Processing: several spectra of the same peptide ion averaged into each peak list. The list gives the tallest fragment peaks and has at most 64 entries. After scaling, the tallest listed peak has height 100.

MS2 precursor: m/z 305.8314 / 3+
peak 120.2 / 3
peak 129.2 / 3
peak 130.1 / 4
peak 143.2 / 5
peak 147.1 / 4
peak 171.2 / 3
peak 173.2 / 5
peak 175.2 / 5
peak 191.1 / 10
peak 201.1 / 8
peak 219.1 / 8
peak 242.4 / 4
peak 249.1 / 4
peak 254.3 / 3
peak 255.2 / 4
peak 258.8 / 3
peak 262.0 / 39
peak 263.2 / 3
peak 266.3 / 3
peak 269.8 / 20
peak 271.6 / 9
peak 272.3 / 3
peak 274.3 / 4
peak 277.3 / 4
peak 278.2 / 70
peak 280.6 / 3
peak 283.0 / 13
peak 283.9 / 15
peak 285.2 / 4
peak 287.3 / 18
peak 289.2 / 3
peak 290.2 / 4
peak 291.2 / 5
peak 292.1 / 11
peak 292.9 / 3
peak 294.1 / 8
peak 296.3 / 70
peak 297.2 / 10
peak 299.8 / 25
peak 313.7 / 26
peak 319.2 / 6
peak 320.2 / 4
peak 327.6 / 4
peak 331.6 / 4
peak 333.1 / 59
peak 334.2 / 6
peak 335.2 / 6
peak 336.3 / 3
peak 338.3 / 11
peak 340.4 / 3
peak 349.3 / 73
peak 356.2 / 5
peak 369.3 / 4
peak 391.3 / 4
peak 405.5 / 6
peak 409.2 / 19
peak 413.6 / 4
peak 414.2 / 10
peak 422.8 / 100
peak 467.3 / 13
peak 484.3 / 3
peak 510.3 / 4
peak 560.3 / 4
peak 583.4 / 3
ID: AFHQVASR - 0.99
Mods: none; Matched intensity: 45%; Bonds covered: 7 of 7; From protein: Probable metalloprotease arx1 (arx1, O60180); Order not fixed by the main ion series: none
Peak annotations:
mz,ion
175.2,y1
191.1,a2
219.1,b2
262.0,y2
271.6,y5-18^2+
283.0,b5-18^2+
292.1,b5^2+
299.8,precursor-18^3+
333.1,y3
349.3,y6^2+
356.2,b3
422.8,y7^2+
484.3,b4
560.3,y5

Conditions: Derived from Schizosaccharomyces pombe. Fragment ions were generated by CID. The fragment scans are low resolution (about ±0.5 m/z).